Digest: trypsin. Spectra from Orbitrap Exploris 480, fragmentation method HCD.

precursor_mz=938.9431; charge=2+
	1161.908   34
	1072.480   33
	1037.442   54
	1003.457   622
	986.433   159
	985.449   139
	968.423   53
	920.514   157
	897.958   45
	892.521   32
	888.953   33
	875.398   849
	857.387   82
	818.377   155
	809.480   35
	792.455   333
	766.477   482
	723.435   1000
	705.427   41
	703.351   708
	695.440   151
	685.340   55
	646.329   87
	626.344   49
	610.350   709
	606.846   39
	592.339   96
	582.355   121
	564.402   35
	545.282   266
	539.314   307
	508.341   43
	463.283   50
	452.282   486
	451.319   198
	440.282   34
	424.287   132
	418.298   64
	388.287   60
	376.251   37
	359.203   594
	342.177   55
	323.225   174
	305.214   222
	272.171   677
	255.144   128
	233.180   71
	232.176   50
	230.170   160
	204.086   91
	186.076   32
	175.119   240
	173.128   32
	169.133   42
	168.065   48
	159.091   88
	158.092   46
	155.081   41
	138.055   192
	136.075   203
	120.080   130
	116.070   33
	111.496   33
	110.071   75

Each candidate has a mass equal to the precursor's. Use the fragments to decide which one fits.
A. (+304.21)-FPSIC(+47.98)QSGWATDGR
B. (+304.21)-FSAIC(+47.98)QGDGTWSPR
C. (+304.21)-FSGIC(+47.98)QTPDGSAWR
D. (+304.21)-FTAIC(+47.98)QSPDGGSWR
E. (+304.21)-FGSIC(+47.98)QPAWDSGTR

Candidate B.

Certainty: fairly confident
Ion assignments: 120.080 imm(F); 158.092 y1-NH3+; 159.091 imm(W); 175.119 y1+; 255.144 y2-NH3+; 272.171 y2+; 305.214 whole tag; 342.177 y3-NH3+; 359.203 y3+; 424.287 a1+; 452.282 b1+; 539.314 b2+; 545.282 y4+; 582.355 a3+; 592.339 b3-H2O+; 610.350 b3+; 646.329 y5+; 685.340 y6-H2O+; 695.440 a4+; 703.351 y6+; 705.427 b4-H2O+; 723.435 b4+; 818.377 y7+; 857.387 y8-H2O+; 875.398 y8+; 986.433 y9-NH3+; 1003.457 y9+